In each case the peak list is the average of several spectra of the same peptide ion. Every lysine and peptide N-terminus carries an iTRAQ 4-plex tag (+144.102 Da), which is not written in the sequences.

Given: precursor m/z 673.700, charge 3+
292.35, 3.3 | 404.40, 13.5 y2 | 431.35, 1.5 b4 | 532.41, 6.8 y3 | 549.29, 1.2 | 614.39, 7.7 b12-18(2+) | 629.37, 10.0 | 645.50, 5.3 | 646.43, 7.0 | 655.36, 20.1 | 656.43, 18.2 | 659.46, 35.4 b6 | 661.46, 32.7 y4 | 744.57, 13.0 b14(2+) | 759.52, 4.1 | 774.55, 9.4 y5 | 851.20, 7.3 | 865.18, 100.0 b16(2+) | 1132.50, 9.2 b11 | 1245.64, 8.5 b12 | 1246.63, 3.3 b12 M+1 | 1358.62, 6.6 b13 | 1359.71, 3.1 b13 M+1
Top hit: SAGADIVGSDDLIEQIK
Chance of being right: 90%
Theoretical neutral mass: 2018.0775 Da | Organism: Arabidopsis thaliana | Order not shown by the fragments: S1-A4, D5-I6, V7-D11

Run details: The sample was obtained from Arabidopsis thaliana. Which fragmentation method? CID. Low-resolution MS/MS; allow 0.5 m/z on fragment masses.